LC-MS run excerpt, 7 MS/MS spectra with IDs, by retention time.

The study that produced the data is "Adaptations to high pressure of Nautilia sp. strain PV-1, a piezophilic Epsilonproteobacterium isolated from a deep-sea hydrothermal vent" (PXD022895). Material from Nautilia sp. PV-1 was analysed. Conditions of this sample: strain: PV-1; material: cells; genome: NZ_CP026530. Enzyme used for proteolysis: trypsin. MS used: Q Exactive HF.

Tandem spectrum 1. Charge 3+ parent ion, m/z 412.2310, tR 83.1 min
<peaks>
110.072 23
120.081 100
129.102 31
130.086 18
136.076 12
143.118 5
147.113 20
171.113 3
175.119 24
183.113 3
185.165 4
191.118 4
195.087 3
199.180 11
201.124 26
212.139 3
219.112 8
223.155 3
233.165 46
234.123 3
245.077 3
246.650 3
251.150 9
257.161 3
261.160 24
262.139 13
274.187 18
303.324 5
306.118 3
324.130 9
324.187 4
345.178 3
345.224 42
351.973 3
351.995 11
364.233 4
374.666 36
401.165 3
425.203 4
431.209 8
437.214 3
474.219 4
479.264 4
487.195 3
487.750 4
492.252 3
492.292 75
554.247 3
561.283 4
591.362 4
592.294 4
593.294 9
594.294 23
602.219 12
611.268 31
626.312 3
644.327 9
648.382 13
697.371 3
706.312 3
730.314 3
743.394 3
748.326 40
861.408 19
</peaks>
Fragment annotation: 175.12 = y1 +R, 274.19 = y2 +V, 345.22 = y3 +A, 492.29 = y4 +F, 246.65 = y4^2, 591.36 = y5 +V, 648.38 = y6 +G, 345.18 = b3 +TKD, 474.22 = b4 +E, 644.33 = b6 +IG, 743.39 = b7 +V, 257.16 = y2-NH3, 212.14 = b2-H2O, 626.31 = b6-H2O, 120.08 = immonium F
Peptide call: TKDEIGVFAVR
Match confidence: confident
Other contenders: none found
Modifications: none | Bond coverage: 8 of 10 | Measured neutral mass: 1233.671 Da

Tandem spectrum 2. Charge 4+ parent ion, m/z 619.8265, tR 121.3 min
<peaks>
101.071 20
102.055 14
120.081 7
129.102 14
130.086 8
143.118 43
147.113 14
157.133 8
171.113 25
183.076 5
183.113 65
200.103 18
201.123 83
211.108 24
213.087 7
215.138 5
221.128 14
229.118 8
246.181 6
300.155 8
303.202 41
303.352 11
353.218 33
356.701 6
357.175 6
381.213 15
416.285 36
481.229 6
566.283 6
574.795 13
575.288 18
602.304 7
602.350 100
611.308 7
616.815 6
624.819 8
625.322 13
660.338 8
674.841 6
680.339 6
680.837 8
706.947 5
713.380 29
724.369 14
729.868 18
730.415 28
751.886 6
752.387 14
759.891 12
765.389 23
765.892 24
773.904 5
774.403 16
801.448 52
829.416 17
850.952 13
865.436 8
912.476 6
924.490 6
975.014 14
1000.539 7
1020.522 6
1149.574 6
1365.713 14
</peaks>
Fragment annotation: 147.11 = y1 +K, 246.18 = y2 +V, 303.20 = y3 +G, 416.29 = y4 +I, 602.35 = y6 +GE, 730.42 = y7 +Q, 801.45 = y8 +A, 1000.54 = y10 +AQ, 1365.71 = y13 +HEV, 751.89 = y14^2 +H, 850.95 = y16^2 +VV, 924.49 = y17^2 +F, 975.01 = y18^2 +T, 229.12 = b2 +EV, 624.82 = b11^2, 774.40 = b14^2 +EVA, 129.10 = y1-H2O, 130.09 = y1-NH3, 713.38 = y7-NH3, 356.70 = y7-H2O^2, 912.48 = y9-NH3, 674.84 = y13-NH3^2, 211.11 = b2-H2O, 381.21 = b4-H2O, 611.31 = b6-H2O, 680.34 = b12-H2O^2, 729.87 = b13-H2O^2, 765.39 = b14-H2O^2, 829.42 = b15-H2O^2, 865.44 = b16-NH3^2, 102.06 = a1, 201.12 = a2, 143.12 = int. GL-CO, 171.11 = int. GL, 200.10 = int. AQ, 300.16 = int. GLE, 357.18 = int. GEIG, 101.07 = immonium Q, 120.08 = immonium F, 680.84 = b12-H2O^2 M+1, 765.89 = b14-H2O^2 M+1
Peptide call: EVGLETFVVHHEVAQAQGEIGVK
Match confidence: confident
Other contenders: none found
Modifications: none | Bond coverage: 16 of 22 | Measured neutral mass: 2475.277 Da

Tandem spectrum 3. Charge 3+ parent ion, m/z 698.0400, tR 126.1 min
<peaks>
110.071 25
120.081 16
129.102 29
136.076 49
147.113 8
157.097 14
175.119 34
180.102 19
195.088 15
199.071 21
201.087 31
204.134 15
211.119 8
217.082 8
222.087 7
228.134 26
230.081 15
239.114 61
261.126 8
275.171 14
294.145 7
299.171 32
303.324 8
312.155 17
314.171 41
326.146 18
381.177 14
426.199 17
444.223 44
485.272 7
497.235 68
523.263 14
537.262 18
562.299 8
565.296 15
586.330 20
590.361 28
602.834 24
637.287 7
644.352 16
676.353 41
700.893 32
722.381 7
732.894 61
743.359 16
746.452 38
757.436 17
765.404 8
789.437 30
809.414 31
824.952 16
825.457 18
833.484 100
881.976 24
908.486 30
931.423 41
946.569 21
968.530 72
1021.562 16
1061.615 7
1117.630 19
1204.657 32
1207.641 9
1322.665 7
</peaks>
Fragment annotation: 175.12 = y1 +R, 590.36 = y5, 746.45 = y7 +GV, 833.48 = y8 +S, 946.57 = y9 +I, 1117.63 = y11 +GN, 1204.66 = y12 +S, 602.83 = y12^2, 676.35 = y13^2 +M[+15.9949], 732.89 = y14^2 +L, 789.44 = y15^2 +L, 824.95 = y16^2 +A, 881.98 = y17^2 +N, 217.08 = b2 +ES, 644.35 = y13-CH4SO^2, 700.89 = y14-CH4SO^2, 757.44 = y15-CH4SO^2, 199.07 = b2-H2O, 312.16 = b3-H2O, 426.20 = b4-H2O, 497.24 = b5-H2O, 299.17 = int. LNA, 825.46 = y16^2 M+1
Peptide call: ESLNALLM[+15.9949]SGNISGVSSLKR
Match confidence: confident
Other contenders: none found
Modifications: oxidation on M8 | Bond coverage: 13 of 19 | Measured neutral mass: 2091.098 Da

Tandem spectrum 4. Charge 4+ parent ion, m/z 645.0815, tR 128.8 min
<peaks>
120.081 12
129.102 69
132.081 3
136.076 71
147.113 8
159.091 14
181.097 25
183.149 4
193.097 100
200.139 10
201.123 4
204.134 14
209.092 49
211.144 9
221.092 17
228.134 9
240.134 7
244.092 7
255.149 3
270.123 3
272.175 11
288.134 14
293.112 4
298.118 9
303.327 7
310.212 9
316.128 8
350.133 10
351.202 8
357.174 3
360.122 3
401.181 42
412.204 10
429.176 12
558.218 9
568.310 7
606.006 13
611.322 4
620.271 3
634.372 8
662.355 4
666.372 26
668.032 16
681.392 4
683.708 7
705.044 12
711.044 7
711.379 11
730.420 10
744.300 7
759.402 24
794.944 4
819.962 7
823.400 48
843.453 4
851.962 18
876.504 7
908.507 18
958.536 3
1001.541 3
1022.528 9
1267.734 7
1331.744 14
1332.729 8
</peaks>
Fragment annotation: 147.11 = y1 +K, 204.13 = y2 +G, 351.20 = y3 +F, 611.32 = y5 +M[+15.9949]L, 823.40 = y7 +PD, 412.20 = y7^2, 1022.53 = y9 +AK, 1331.74 = y12 +PLV, 666.37 = y12^2, 730.42 = y13^2 +K, 794.94 = y14^2 +E, 851.96 = y15^2 +N, 568.31 = y15^3, 908.51 = y16^2 +L, 606.01 = y16^3, 1001.54 = y17^2 +W, 668.03 = y17^3, 711.04 = y18^3 +E, 129.10 = y1-H2O, 759.40 = y7-CH4SO, 958.54 = y9-CH4SO, 1267.73 = y12-CH4SO, 634.37 = y12-CH4SO^2, 819.96 = y15-CH4SO^2, 843.45 = y15-NH3^2, 876.50 = y16-CH4SO^2, 209.09 = b2-H2O, 429.18 = b4-H2O, 558.22 = b5-H2O, 744.30 = b6-H2O, 183.15 = int. PL-CO, 193.10 = int. GY-CO, 200.14 = int. AK, 211.14 = int. PL, 221.09 = int. GY, 228.13 = int. LN, 244.09 = int. NE, 288.13 = int. EW-CO, 293.11 = int. YE, 298.12 = int. EW-H2O, 310.21 = int. PLV, 316.13 = int. EW, 350.13 = int. GYE, 357.17 = int. LNE, 360.12 = int. PDM[+15.9949], 620.27 = int. PDM[+15.9949]LF, 120.08 = immonium F, 136.08 = immonium Y, 159.09 = immonium W, 711.38 = y18^3 M+1
Peptide call: EPGYEWLNEKPLVAKPDM[+15.9949]LFGK
Match confidence: confident
Other contenders: none found
Modifications: oxidation on M18 | Bond coverage: 13 of 21 | Measured neutral mass: 2576.297 Da

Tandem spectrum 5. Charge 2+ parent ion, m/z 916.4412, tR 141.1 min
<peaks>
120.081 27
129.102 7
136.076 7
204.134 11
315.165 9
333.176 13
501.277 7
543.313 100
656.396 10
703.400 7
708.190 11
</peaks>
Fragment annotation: 204.13 = y2 +GK, 333.18 = y3 +E, 543.31 = y5 +PL, 656.40 = y6 +L, 129.10 = y1-H2O, 315.17 = y3-H2O, 120.08 = immonium F, 136.08 = immonium Y
Peptide call: GIFTM[+15.9949]M[+15.9949]NYWLPLEGK
Match confidence: fairly confident
Other contenders: none found
Modifications: oxidation on M5 and oxidation on M6 | Bond coverage: 4 of 14 | Measured neutral mass: 1830.868 Da

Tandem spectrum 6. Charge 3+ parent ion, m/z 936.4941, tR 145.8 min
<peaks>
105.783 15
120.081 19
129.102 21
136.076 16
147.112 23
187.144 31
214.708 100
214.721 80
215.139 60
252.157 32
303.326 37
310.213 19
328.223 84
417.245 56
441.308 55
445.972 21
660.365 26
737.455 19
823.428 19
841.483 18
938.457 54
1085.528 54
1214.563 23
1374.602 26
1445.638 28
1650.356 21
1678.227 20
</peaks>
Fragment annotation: 147.11 = y1 +K, 417.25 = y4 +QAA, 660.37 = y7 +SGV, 823.43 = y8 +Y, 938.46 = y9 +D, 1085.53 = y10 +F, 1214.56 = y11 +E, 1374.60 = y12 +C[+57.0215], 1445.64 = y13 +A, 215.14 = b2 +TI, 328.22 = b3 +L, 441.31 = b4 +L, 129.10 = y1-H2O, 310.21 = b3-H2O, 737.46 = b8-H2O, 187.14 = a2, 120.08 = immonium F, 136.08 = immonium Y
Peptide call: TILLIGSGPIVIGQAC[+57.0215]EFDYSGVQAAK
Match confidence: fairly confident
Other contenders: none found
Modifications: carbamidomethylation on C16 | Bond coverage: 12 of 26 | Measured neutral mass: 2806.460 Da

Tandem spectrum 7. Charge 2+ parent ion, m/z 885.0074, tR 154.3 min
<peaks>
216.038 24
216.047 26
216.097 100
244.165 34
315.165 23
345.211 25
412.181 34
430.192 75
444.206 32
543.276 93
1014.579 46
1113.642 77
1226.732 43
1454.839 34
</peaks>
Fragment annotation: 244.17 = y2 +PK, 345.21 = y3 +T, 1014.58 = y10, 1113.64 = y11 +V, 1226.73 = y12 +I, 1454.84 = y14 +DI, 216.10 = b3 +SGA, 315.17 = b4 +V, 430.19 = b5 +D, 543.28 = b6 +I, 412.18 = b5-H2O
Peptide call: SGAVDIIVIDSVAALTPK
Match confidence: fairly confident
Other contenders: none found
Modifications: none | Bond coverage: 8 of 17 | Measured neutral mass: 1768.000 Da